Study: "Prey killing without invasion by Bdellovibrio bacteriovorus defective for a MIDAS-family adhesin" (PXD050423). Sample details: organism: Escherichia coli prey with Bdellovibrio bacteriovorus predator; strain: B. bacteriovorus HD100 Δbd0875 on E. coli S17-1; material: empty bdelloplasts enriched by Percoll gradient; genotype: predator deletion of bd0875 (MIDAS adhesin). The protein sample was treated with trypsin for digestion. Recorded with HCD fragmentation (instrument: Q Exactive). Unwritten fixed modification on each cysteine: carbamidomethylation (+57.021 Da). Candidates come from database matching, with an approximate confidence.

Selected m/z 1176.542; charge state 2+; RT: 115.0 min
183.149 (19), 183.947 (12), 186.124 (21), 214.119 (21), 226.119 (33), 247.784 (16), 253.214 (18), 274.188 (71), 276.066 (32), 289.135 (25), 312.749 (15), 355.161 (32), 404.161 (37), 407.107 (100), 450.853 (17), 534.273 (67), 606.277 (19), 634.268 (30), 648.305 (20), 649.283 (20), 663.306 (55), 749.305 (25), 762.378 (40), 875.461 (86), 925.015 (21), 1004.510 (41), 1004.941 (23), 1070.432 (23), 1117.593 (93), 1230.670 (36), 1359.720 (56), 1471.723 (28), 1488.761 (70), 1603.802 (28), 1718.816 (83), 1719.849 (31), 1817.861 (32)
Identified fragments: y2 = 274.188, internal CD = 276.066, b2 = 289.135, b3 = 404.161, internal CDM = 407.107, y4 = 534.273, a5 = 606.277, b5 = 634.268, y5 = 663.306, b6 = 749.305, y6 = 762.378, y7 = 875.461, y8 = 1004.510, y9 = 1117.593, y10 = 1230.670, y11 = 1359.720, y12-17 = 1471.723, y12 = 1488.761, y13 = 1603.802, y14 = 1718.816, y15 = 1817.861
Candidate: KCDMVDDEELLELVEMEVR, probability 0.99
Modified residues: only the fixed ones
Chemical formula: C97H162N24O37S3
Monoisotopic mass: 2351.0695 Da
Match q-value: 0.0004
Specificity: one end was not made by the enzyme
Order not fixed by the main ion series: K1-C2, M16-E17, V18-R19